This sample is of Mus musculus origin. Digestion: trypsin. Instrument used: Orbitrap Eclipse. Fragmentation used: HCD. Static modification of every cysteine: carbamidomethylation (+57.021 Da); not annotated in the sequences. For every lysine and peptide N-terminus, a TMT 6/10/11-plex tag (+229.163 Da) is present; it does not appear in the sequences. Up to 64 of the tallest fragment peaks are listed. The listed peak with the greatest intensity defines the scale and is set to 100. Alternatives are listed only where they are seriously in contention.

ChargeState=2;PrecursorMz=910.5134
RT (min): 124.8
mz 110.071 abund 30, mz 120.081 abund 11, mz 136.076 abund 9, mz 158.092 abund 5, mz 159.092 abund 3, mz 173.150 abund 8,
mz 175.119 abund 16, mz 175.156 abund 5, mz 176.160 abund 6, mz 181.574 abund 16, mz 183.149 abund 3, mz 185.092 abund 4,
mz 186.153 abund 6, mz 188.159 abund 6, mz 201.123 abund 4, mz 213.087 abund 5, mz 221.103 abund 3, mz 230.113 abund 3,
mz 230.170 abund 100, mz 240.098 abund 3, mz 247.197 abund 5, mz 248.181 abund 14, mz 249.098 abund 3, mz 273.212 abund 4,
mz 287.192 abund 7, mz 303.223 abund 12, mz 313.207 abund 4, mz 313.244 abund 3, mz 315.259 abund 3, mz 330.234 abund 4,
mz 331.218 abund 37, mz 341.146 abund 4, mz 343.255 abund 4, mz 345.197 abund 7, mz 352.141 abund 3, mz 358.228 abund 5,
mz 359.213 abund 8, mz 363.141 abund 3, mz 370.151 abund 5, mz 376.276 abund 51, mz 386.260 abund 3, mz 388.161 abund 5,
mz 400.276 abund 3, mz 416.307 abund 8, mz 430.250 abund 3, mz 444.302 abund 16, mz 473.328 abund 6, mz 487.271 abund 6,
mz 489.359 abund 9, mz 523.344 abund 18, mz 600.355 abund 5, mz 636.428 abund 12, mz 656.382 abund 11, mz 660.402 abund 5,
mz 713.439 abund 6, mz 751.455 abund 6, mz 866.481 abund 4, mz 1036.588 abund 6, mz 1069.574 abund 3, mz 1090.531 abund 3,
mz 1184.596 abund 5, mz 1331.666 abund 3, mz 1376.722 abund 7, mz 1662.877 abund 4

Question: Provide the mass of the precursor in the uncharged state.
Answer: A neutral mass of 1819.012 Da follows from (m/z − 1.00728) × 2.

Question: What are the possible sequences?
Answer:
#1 TLPDQGLDDFLK | near certain, 99%

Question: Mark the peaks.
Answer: 120.081 is Imm-F | 230.170 is intact tag | 303.223 is a1+ | 331.218 is b1+ | 341.146 is internal-PDQ | 376.276 is y1+ | 416.307 is a2+ | 444.302 is b2+ | 489.359 is y2+ | 523.344 is b3-H2O+ | 636.428 is y3+ | 656.382 is b4+ | 751.455 is y4+ | 866.481 is y5+ | 1036.588 is y7+ | 1069.574 is b8+ | 1184.596 is b9+ | 1331.666 is b10+ | 1376.722 is y10+

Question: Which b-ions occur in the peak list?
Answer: b1, b2, b4, b8, b9 and b10.

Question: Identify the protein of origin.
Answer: Leukotriene-B4 omega-hydroxylase 3 (Cyp4f14, Q9EP75), residues 277 to 288.